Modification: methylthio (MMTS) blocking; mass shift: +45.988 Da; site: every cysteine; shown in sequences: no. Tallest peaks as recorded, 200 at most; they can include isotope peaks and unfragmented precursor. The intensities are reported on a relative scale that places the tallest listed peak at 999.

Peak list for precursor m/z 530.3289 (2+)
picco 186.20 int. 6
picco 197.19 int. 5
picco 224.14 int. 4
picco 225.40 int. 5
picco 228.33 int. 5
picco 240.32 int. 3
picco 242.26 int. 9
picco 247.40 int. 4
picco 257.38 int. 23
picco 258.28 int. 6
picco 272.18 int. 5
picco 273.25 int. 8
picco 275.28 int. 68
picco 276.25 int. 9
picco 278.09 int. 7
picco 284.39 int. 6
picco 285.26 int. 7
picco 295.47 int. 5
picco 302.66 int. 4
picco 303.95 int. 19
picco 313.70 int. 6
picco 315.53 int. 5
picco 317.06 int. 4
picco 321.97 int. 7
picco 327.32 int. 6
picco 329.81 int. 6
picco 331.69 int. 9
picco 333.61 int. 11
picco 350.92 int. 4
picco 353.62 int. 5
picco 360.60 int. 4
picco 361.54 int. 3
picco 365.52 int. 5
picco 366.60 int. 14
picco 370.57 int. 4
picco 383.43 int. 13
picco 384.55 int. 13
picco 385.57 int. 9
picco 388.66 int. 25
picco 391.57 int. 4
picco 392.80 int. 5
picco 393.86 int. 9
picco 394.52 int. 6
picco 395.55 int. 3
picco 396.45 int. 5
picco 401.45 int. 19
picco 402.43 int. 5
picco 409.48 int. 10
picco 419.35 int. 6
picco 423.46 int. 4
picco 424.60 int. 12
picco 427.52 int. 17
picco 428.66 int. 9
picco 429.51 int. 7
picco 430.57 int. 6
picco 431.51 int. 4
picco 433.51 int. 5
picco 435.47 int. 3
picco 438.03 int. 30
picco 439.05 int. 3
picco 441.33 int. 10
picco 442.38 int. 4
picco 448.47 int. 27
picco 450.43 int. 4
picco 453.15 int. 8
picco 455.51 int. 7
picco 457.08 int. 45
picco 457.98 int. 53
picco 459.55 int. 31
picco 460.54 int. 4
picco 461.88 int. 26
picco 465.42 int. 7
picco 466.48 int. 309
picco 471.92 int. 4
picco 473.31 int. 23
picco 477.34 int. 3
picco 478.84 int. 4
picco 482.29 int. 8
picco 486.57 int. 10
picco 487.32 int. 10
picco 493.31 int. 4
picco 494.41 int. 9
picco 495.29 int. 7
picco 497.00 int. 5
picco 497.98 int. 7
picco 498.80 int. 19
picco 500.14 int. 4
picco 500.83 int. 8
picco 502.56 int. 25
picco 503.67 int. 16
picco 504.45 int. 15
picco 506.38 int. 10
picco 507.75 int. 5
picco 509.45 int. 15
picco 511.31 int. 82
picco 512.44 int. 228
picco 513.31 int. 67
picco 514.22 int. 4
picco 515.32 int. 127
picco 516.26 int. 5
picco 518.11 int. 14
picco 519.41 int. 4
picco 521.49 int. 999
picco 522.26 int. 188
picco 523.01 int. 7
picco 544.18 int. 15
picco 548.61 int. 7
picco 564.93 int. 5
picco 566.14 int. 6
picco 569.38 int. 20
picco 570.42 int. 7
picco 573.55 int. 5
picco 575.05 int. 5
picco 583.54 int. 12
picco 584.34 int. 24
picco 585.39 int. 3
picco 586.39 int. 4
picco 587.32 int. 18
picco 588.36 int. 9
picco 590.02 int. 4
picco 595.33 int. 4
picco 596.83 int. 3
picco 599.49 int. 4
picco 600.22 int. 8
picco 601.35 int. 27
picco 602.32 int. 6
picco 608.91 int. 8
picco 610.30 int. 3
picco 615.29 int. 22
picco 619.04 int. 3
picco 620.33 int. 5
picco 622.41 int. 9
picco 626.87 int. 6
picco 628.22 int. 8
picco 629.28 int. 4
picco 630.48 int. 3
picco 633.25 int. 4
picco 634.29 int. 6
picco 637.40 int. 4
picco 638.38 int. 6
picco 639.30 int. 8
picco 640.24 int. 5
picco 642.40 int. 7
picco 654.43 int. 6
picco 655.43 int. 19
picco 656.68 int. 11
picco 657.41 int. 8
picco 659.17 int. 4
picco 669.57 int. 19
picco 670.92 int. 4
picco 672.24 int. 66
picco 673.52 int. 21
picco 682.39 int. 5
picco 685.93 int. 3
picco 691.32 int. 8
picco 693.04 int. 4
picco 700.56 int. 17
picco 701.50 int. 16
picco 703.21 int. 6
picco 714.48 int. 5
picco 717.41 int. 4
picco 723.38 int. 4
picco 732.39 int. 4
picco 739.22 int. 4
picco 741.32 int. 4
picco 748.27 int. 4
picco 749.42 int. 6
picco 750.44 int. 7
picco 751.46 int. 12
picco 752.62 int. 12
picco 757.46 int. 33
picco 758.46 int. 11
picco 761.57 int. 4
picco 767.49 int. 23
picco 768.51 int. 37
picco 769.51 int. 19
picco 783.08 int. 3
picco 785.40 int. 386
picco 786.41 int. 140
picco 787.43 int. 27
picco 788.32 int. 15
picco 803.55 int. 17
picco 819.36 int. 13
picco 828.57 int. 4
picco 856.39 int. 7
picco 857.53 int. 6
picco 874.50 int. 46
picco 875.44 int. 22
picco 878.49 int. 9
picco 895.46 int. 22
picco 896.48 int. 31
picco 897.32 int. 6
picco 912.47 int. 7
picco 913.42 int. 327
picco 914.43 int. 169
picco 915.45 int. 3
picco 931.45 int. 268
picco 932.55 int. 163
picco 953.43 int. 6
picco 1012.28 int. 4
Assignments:
275.28 → y2 +KK
874.50 → y8
931.45 → y9 +G
466.48 → y9++
473.31 → b5
601.35 → b6 +Q
672.24 → b7 +A
785.40 → b8 +I
913.42 → b9 +K
569.38 → y5-H2O
584.34 → b6-NH3
767.49 → b8-H2O
768.51 → b8-NH3
895.46 → b9-H2O
896.48 → b9-NH3
757.46 → a8
521.49 → precursor-H2O++
570.42 → y5-H2O 13C
585.39 → b6-NH3 13C
602.32 → b6 13C
769.51 → b8-NH3 13C
786.41 → b8 13C
875.44 → y8 13C
897.32 → b9-NH3 13C
914.43 → b9 13C
932.55 → y9 13C
Candidates:
1. KGSSLQAIKK, probability 99%
Formula: C46H86N14O14
Intensity explained: 60%
Backbone bonds with an ion: 7 of 9
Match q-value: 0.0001
Order taken from the database: S3-L5

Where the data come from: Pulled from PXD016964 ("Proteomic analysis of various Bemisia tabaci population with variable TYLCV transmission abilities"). Organism: Bemisia tabaci. The proteins were cleaved with trypsin. Instrument | LTQ Orbitrap Velos. MS2 resolution: low (0.5 m/z tolerance).